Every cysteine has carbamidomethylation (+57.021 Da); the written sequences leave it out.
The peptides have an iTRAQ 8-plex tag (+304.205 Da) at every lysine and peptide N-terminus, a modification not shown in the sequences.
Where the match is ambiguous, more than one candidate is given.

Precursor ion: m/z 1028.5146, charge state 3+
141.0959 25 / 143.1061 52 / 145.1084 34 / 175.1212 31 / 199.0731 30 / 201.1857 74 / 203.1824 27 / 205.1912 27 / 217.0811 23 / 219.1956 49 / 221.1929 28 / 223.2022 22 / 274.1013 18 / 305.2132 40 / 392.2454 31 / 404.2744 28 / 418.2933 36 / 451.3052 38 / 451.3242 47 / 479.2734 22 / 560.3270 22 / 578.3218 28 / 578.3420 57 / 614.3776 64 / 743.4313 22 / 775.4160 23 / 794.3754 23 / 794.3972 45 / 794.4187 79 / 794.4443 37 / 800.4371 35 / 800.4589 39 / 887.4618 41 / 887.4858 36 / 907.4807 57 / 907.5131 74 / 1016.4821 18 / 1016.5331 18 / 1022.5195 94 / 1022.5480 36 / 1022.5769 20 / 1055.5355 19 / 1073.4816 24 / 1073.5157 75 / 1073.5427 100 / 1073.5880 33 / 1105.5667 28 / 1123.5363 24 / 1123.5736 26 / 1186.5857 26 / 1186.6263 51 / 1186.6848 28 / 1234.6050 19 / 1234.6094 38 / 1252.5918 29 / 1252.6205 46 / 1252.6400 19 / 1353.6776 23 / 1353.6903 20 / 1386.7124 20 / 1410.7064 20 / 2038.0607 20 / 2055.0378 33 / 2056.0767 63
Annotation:
mz,ion
199.0731,int(SE-H2O)
217.0811,int(SE)
274.1013,int(GSE)
305.2132,whole tag
392.2454,b1
451.3242,y1
479.2734,b2
560.3270,b3-H2O
578.3420,b3
614.3776,y2
743.4313,y3
794.4187,b5
800.4371,y4
887.4858,y5
907.5131,b6
1016.5331,y6
1022.5195,b7
1055.5355,y7-H2O
1073.5427,y7
1105.5667,b8-H2O
1123.5736,b8
1186.6263,y8
1234.6094,b9-H2O
1252.6205,b9
1353.6776,b10
1410.7064,b11
Top candidate: SSVSEIDTETGSEASILGESGEYK (almost certain)
PTMs: only the fixed ones | Mass error: -2.3 ppm | Matched intensity: 45% | Backbone bonds with an ion: 18 of 23 | Source protein: peptidyl-tRNA hydrolase (PTRH2, A0ABI7Z4W9) | Position in protein: 44-67 | Organism: Felis catus | Stretches of unproven order: S4-E5, S12-I16

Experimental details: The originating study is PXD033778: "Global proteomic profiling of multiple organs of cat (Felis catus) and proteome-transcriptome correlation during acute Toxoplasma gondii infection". The biological source of the sample is Felis catus. Recorded for this sample: time: 7 days post-infection. Enzyme: trypsin. The experiment used TripleTOF 5600 as its mass spectrometer.